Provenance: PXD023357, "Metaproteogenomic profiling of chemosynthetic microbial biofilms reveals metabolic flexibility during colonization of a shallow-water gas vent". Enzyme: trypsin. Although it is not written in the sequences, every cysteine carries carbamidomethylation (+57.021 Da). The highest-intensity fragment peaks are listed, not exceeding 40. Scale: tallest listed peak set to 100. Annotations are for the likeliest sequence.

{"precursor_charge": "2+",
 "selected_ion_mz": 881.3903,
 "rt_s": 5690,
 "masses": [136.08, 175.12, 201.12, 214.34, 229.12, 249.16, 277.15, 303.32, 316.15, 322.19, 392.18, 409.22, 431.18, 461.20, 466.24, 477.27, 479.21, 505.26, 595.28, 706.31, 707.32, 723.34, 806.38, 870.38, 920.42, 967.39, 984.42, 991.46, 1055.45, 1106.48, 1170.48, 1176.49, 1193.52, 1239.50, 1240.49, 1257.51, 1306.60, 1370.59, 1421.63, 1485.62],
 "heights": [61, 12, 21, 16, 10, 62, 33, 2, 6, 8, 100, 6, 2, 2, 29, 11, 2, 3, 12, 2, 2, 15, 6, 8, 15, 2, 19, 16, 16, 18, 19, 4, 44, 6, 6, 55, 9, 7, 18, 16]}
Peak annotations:
175.12: y1
322.19: y2
409.22: y3
466.24: y4
595.28: y5
723.34: y6
870.38: y7
984.42: y8
1055.45: y9
1170.48: y10
1257.51: y11
1370.59: y12
1485.62: y13
277.15: b2
392.18: b3
505.26: b4
707.32: b6
706.31: y6-NH3
806.38: y7-CH4SO
920.42: y8-CH4SO
967.39: y8-NH3
991.46: y9-CH4SO
1106.48: y10-CH4SO
1193.52: y11-CH4SO
1239.50: y11-H2O
1240.49: y11-NH3
1306.60: y12-CH4SO
1421.63: y13-CH4SO
249.16: a2
477.27: a4
201.12: internal IS
229.12: internal LD
316.15: internal DIS
431.18: internal DISD
136.08: imm(Y)
Interpretation: YLDISDANM(+15.99)QEGSFR
Certainty: confident
Mods: oxidation on M9 | Formula: C74H112N20O28S | Calculated mass: 1760.7676 Da | Explained intensity: 96% | Measured neutral mass: 1760.766 Da